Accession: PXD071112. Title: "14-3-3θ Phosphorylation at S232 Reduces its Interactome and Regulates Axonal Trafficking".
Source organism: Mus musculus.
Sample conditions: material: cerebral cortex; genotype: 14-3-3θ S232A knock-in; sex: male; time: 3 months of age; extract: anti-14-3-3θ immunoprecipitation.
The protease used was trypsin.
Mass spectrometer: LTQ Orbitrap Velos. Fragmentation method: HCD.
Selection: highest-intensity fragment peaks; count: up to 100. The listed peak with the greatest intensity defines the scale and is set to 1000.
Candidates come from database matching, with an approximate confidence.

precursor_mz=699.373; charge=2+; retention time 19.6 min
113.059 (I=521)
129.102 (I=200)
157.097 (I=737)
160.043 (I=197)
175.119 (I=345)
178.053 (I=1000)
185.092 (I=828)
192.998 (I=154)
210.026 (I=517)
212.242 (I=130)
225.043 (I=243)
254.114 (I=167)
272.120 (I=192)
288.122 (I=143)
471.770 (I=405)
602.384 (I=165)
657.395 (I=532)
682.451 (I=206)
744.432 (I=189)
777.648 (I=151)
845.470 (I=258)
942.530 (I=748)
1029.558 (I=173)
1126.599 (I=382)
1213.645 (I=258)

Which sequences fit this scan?
SPSPSPTSPGSLRK, almost certain, 99%

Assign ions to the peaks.
y_6 (657.395), y_7 (744.432), y_8 (845.470), y_9 (942.530), y_9++ (471.770), y_10 (1029.558), y_11 (1126.599), y_12 (1213.645), b_2 (185.092), b_3 (272.120), y_1-H2O (129.102), b_3-H2O (254.114), a_2 (157.097)